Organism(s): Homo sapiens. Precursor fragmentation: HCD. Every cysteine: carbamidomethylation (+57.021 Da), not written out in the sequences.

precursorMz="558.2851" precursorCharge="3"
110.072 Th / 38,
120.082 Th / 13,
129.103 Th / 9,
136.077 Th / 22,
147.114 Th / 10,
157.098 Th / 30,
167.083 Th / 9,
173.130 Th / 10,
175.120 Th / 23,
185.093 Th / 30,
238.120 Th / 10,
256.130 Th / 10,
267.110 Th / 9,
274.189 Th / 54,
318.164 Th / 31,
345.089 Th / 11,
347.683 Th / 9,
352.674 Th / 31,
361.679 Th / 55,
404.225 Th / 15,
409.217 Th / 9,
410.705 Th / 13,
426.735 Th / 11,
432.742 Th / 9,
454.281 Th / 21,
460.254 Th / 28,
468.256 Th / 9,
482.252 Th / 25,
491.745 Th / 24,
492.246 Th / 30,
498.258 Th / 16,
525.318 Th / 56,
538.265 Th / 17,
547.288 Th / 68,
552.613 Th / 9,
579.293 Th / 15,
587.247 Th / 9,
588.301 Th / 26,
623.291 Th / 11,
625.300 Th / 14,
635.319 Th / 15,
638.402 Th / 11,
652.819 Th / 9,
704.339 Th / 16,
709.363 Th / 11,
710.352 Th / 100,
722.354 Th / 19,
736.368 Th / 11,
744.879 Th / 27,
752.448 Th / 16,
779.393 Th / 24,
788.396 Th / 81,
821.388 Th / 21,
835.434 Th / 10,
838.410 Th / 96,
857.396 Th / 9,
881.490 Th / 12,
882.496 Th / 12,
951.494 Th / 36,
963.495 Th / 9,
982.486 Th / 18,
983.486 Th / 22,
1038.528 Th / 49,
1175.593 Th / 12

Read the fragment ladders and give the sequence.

The precursor has m/z 558.2851 and charge 3+, which gives a neutral mass of 1671.833 Da.

The y-ion series, read from the C-terminus, with a start of 19.018 (water plus a proton):
y1 175.120: +156.102 = R
y2 274.189: +99.069 = V
y ion 460.254: +186.065 = tentatively W, or A + D, or E + G, order unknown
y ion 547.288: +87.034 = S
y ion 710.352: +163.064 = Y
y ion 838.410: +128.058 = Q
y ion 951.494: +113.084 = L/I
y ion 1038.528: +87.034 = S
y ion 1175.593: +137.065 = H
Delta (MH+ - last y): 497.25 = residues left unassigned

Series: b; read from: N-terminus; start: a proton (1.007):
b2 185.093: +184.086 = tentatively P + S, order unknown
b3 256.130: +71.037 = A
b5 498.258: +242.128 = tentatively E + L/I, or K + N, order unknown
b6 635.319: +137.061 = H
b7 722.354: +87.035 = S
b8 835.434: +113.080 = L/I
b9 963.495: +128.061 = Q

Putting the steps together: [gap 184.086]A[gap 242.128]HSLQYS[gap 186.065]VR. This is not a full sequence. Read L as L or I.

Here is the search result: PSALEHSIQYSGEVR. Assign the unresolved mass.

PS accounts for the 184.086 gap (calc. 184.085).
LE accounts for the 242.128 gap (calc. 242.127).
GE accounts for the 186.065 gap (calc. 186.064).
The whole peptide comes to 1671.822 Da, against 1671.833 measured.

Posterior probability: 99%
Fragment assignments:
- imm(H), 110.072
- imm(Y), 136.077
- a2, 157.098
- b2-H2O, 167.083
- y1, 175.120
- b2, 185.093
- b3-H2O, 238.120
- b3, 256.130
- int EH, 267.110
- y2, 274.189
- b6++, 318.164
- b7-H2O++, 352.674
- b7++, 361.679
- b8-H2O++, 409.217
- y7-H2O++, 410.705
- y4, 460.254
- b9++, 482.252
- int SIQY, 492.246
- b5, 498.258
- y5, 547.288
- precursor-NH3+++, 552.613
- y10-H2O++, 579.293
- y10++, 588.301
- b6, 635.319
- y11++, 652.819
- b7-H2O, 704.339
- y12++, 709.363
- y6, 710.352
- b7, 722.354
- y13-NH3++, 736.368
- y13++, 744.879
- y14-H2O++, 779.393
- y14++, 788.396
- y7-NH3, 821.388
- b8, 835.434
- y7, 838.410
- y8, 951.494
- b9, 963.495
- y9, 1038.528
- y10, 1175.593